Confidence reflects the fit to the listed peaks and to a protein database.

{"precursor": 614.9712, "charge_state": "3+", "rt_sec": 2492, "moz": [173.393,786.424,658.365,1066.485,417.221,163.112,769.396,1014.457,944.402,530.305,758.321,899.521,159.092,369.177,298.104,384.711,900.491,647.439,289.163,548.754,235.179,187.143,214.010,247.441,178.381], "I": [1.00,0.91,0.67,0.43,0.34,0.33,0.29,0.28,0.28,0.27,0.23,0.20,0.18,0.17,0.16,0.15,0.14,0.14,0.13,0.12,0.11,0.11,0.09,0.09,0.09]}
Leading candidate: EGEVDLDWLQQLQNR 0.99
Monoisotopic mass: 1841.8908 Da; Precursor error: +0.5 ppm; Bonds covered: 7 of 14; Protein's organism: Ferrimicrobium acidiphilum; Order not shown by the fragments: E1-D7, N14-R15
Labelled peaks: imm W = 159.092 | y2 = 289.163 | b3-H2O = 298.104 | y3 = 417.221 | y4 = 530.305 | y5 = 658.365 | b7 = 758.321 | y6-NH3 = 769.396 | y6 = 786.424 | b8 = 944.402

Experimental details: The sample was prepared from Ferrimicrobium acidiphilum DSM 19497. The sample: run type: fraction series; strain: DSM 19497; material: cells; fraction: basic reverse phase fraction 10. Proteins were subjected to digestion with trypsin. Instrument and fragmentation method: Orbitrap Fusion, HCD.